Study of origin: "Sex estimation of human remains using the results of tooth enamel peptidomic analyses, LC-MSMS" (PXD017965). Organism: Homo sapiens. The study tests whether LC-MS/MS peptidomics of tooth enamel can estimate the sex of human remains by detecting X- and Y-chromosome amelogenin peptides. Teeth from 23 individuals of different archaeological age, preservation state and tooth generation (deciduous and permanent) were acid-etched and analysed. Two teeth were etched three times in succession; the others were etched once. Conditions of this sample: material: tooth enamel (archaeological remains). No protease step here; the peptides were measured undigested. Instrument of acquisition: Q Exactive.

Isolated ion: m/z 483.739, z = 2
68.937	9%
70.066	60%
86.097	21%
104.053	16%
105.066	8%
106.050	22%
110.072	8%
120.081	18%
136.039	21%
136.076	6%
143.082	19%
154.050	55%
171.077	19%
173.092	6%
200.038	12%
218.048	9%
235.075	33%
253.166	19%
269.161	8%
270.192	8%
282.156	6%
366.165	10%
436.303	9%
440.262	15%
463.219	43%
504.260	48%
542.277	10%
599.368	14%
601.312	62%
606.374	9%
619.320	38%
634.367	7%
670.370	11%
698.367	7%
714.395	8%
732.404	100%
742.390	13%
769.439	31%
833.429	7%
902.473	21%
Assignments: P immonium = 70.066, L/I immonium = 86.097, M immonium = 104.053, y1 = 106.050, Y immonium = 136.076, b2-CH4SO = 171.077, b2 = 235.075, IR internal = 270.192, y3 = 366.165, b4-CH4SO = 440.262, y4 = 463.219, b4 = 504.260, b5 = 601.312, y5 = 619.320, b6-CH4SO = 634.367, a6 = 670.370, b6 = 698.367, y6-H2O = 714.395, y6 = 732.404
Proposed peptides:
* SM[+15.9949]IRPPYS	near certain, 99%
Modifications: oxidation on M2
Calculated monoisotopic mass: 965.4641 Da
Matched intensity: 63%
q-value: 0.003
Protein: Amelogenin, Y isoform (AMELY, Q99218)
Residues: 58-65
Neutral mass: 965.463 Da